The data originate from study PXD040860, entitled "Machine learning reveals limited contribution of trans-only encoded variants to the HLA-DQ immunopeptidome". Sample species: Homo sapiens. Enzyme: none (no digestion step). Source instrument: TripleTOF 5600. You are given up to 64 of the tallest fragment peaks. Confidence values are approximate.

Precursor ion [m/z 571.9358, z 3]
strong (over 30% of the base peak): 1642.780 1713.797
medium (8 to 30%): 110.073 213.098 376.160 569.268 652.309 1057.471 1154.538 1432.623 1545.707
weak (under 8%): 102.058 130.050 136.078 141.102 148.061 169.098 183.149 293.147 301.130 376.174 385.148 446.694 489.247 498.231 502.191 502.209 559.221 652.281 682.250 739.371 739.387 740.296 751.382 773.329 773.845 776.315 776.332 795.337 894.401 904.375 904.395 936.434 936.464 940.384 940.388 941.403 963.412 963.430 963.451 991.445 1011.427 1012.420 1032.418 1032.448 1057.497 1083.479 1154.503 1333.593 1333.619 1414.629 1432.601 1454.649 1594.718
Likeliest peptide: APLEDDHGGAVYIYHG, 0.99
Formula: C77H108N20O25
Theoretical neutral mass: 1712.7794 Da
Precursor error: +3.6 ppm
Share of listed intensity explained: 54%
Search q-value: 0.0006
Taxon: Homo sapiens
Order taken from the database: D5-H7, H15-G16
Matched peaks: H immonium = 110.07 | Y immonium = 136.08 | a2 = 141.10 | b2 = 169.10 | y2 = 213.10 | y3 = 376.16 | b9^2 = 446.69 | y4 = 489.25 | y12^2 = 652.28 | y5 = 652.31 | y6 = 751.38 | y9 = 936.46 | b10 = 963.41 | y13-H2O = 1414.63 | y13 = 1432.62 | y14 = 1545.71 | y15 = 1642.78 | prec = 1713.80